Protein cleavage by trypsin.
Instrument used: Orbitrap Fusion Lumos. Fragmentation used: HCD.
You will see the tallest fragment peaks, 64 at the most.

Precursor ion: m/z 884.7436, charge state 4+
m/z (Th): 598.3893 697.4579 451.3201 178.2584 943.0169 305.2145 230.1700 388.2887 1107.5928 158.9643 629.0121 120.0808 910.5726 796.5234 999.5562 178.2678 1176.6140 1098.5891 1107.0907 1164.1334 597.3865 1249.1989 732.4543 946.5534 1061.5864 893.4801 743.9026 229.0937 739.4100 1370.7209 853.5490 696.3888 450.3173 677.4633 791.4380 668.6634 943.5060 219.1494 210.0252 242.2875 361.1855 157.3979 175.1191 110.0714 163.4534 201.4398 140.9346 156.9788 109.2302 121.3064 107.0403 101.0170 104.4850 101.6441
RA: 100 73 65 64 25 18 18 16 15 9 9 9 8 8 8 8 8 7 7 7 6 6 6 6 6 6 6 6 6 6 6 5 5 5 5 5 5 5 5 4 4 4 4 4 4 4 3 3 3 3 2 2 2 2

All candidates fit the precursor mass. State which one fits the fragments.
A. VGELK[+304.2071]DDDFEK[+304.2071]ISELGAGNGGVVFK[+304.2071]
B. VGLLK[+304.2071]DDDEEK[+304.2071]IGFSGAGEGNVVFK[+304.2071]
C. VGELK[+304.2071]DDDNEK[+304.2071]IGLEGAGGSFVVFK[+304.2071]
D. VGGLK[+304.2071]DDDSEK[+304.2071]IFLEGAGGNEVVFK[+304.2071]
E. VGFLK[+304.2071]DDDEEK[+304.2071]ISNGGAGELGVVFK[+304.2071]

(A)
Matched b and y ions per candidate: 15 for A, 6 for B, 8 for C, 6 for D and 9 for E.

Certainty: 99%
What each peak is: y1 = 451.3201, y2 = 598.3893, y3 = 697.4579, y4 = 796.5234, y5 = 853.5490, y6 = 910.5726, b6 = 946.5534, b7 = 1061.5864, b8 = 1176.6140, b11^2 = 943.0169, b11^3 = 629.0121, b12^2 = 999.5562, b14^2 = 1107.5928, b15^2 = 1164.1334, b21^2 = 1370.7209, b14-H2O^2 = 1098.5891, internal GNG = 229.0937, internal GELK[+304.2071] = 732.4543, immonium F = 120.0808, cleaved tag = 305.2145